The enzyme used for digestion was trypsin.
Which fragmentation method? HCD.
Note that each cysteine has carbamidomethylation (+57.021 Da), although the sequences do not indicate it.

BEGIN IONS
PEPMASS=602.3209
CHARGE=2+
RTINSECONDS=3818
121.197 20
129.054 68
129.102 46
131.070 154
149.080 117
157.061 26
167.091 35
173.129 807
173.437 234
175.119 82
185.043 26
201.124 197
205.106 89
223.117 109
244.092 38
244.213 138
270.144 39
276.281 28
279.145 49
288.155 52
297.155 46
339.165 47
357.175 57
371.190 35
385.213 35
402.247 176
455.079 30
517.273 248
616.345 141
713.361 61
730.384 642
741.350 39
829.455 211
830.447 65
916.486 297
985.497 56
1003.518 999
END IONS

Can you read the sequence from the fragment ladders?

Precursor neutral mass is 1202.627 Da (m/z 602.3209, charge state 2+).

y ladder, read from the C-terminal end, beginning with water plus a proton (19.018):
y1 175.119: +156.101 = R
y3 402.247: +227.128 = a mass that would fit A + R, or L/I + N, or Q + V
y4 517.273: +115.026 = D
y5 616.345: +99.072 = V
y6 730.384: +114.039 = N
y7 829.455: +99.071 = V
y8 916.486: +87.031 = S
y9 1003.518: +87.032 = S
Remaining mass between the last y ion and MH+: 200.12 = a mass that would fit L/I + S, or T + V

Stepping through the b ions from the N-terminus, beginning from a proton (1.007):
b2 201.124: +200.117 = a mass that would fit L/I + S, or T + V
b3 288.155: +87.031 = S

These steps get as far as [200.117]SSVNVD[227.128]R, leaving the gaps open.

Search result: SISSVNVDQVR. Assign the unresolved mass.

The gap of 200.117 is SI, calculated 200.116.
The gap of 227.128 is QV, calculated 227.127.
Total: 1202.626 Da calculated, 1202.627 Da from the precursor.

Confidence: 0.99
Peaks accounted for: 173.129 is a2, 175.119 is y1, 201.124 is b2, 244.092 is internal DQ, 270.144 is b3-18, 288.155 is b3, 357.175 is b4-18, 402.247 is y3, 517.273 is y4, 616.345 is y5, 713.361 is y6-17, 730.384 is y6, 829.455 is y7, 916.486 is y8, 1003.518 is y9